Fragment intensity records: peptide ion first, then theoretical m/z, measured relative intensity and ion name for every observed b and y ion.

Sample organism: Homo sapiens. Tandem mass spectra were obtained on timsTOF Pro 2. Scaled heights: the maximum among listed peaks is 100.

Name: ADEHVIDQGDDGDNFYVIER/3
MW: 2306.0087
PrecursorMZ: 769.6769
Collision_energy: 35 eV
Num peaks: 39
304.162 22 y2
390.680 35 b7^2+
417.246 84 y3
453.173 40 b4
483.220 37 b9^2+
516.314 94 y4
540.733 42 b10^2+
552.241 64 b5
598.247 24 b11^2+
614.286 21 y10^2+
626.757 27 b12^2+
665.325 55 b6
679.377 100 y5
684.271 77 b13^2+
700.310 32 y12^2+
741.292 22 b14^2+
764.339 73 y13^2+
780.352 56 b7
814.827 96 b15^2+
821.853 15 y14^2+
826.446 32 y6
896.358 20 b16^2+
908.411 51 b8
940.489 59 y7
945.892 17 b17^2+
965.432 25 b9
996.458 27 y17^2+
1002.435 23 b18^2+
1055.516 43 y8
1066.956 12 b19^2+
1080.459 23 b10
1112.537 29 y9
1195.486 26 b11
1227.564 15 y10
1252.508 32 b12
1367.535 12 b13
1399.612 28 y12
1481.578 32 b14
1628.646 10 b15

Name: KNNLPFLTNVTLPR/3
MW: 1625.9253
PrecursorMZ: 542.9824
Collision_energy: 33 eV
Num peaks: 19
272.172 47 y2
357.188 51 b3
385.256 19 y3
470.272 95 b4
486.303 100 y4
567.325 57 b5
571.322 45 b10^2+
585.372 48 y5
621.846 68 b11^2+
699.415 45 y6
714.393 62 b6
800.462 55 y7
827.477 41 b7
913.547 20 y8
928.525 19 b8
1042.568 28 b9
1060.615 42 y9
1141.636 31 b10
1242.684 27 b11

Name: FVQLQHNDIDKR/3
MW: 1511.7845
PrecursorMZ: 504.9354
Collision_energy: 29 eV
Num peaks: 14
247.144 54 b2
303.214 100 y2
375.203 41 b3
449.230 49 y7^2+
513.260 36 y8^2+
531.325 43 y4
569.802 66 y9^2+
633.831 85 y10^2+
646.352 25 y5
683.365 70 y11^2+
760.395 44 y6
897.454 32 y7
1025.512 51 y8
1138.596 5 y9

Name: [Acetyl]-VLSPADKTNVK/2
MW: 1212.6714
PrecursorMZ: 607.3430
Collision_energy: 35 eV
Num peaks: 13
255.170 3 b2
342.202 17 b3
360.224 30 y3
461.272 17 y4
589.367 19 y5
704.394 21 y6
775.431 26 y7
854.462 18 b8
872.484 100 y8
959.516 66 y9
968.505 35 b9
1067.573 4 b10
1072.600 9 y10

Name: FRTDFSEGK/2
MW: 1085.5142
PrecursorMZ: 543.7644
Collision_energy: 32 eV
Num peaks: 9
304.177 47 b2
520.251 39 b4
567.277 67 y5
667.320 33 b5
754.352 28 b6
783.352 39 y7
883.394 100 b7
939.453 5 y8
940.416 35 b8

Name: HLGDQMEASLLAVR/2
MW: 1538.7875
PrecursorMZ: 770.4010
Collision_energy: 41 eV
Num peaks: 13
251.150 100 b2
423.199 62 b4
458.309 65 y4
682.298 23 b6
729.462 79 y7
811.340 44 b7
858.504 46 y8
882.377 64 b8
969.409 73 b9
1117.603 66 y10
1195.578 22 b11
1289.652 82 y12
1402.736 47 y13

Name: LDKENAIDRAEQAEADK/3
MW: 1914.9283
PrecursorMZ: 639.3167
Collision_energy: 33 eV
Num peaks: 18
333.177 100 y3
486.256 34 b4
533.257 42 y5
600.299 34 b5
623.307 53 y11^2+
658.826 43 y12^2+
661.315 53 y6
671.336 32 b6
692.347 37 b12^2+
715.847 59 y13^2+
780.368 49 y14^2+
784.420 24 b7
790.358 27 y7
792.387 45 b14^2+
827.905 39 b15^2+
844.416 38 y15^2+
885.419 45 b16^2+
901.929 43 y16^2+

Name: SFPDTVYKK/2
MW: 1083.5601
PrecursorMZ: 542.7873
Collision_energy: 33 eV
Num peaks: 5
438.271 64 y3
537.340 35 y4
638.387 26 y5
753.414 30 y6
850.467 100 y7

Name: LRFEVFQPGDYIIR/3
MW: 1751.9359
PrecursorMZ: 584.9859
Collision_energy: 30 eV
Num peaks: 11
401.287 28 y3
417.229 46 y7^2+
546.303 33 b4
564.350 24 y4
645.372 41 b5
736.399 27 y6
792.440 100 b6
833.452 63 y7
920.499 44 b7
961.510 20 y8
1074.573 19 b9

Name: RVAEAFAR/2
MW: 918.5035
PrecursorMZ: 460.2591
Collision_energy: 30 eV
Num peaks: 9
393.224 97 y3
456.257 24 b4
464.262 75 y4
527.294 54 b5
593.304 51 y5
664.341 52 y6
674.362 33 b6
745.399 82 b7
763.410 100 y7

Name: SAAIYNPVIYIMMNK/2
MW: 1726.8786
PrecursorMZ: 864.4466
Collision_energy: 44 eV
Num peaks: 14
343.198 58 b4
392.196 68 y3
506.261 53 b5
523.237 60 y4
620.304 41 b6
799.384 69 y6
912.468 58 y7
929.509 43 b9
1011.537 8 y8
1092.572 35 b10
1108.589 100 y9
1205.656 34 b11
1222.632 57 y10
1385.696 49 y11

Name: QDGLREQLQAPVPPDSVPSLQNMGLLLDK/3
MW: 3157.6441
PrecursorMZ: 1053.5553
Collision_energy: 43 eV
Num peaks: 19
414.198 91 b4
534.775 100 b9^2+
570.299 98 b5
618.820 58 b11^2+
664.866 69 y12^2+
668.354 69 b12^2+
903.497 54 y8
912.482 60 y17^2+
915.971 73 b17^2+
940.485 63 b8
1010.543 63 y19^2+
1046.061 65 y20^2+
1068.543 67 b9
1139.580 24 b10
1328.724 57 y12
1335.702 39 b12
1429.776 61 y26^2+
1449.263 91 b27^2+
1514.825 29 y14

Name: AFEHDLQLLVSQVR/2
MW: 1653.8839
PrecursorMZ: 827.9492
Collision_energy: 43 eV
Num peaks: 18
348.155 86 b3
402.246 20 y3
485.214 59 b4
489.278 81 y4
588.346 89 y5
600.241 72 b5
701.430 48 y6
713.325 88 b6
814.515 42 y7
841.384 55 b7
942.573 100 y8
954.468 39 b8
1055.657 61 y9
1067.552 38 b9
1166.620 27 b10
1170.684 30 y10
1307.743 45 y11
1381.711 34 b12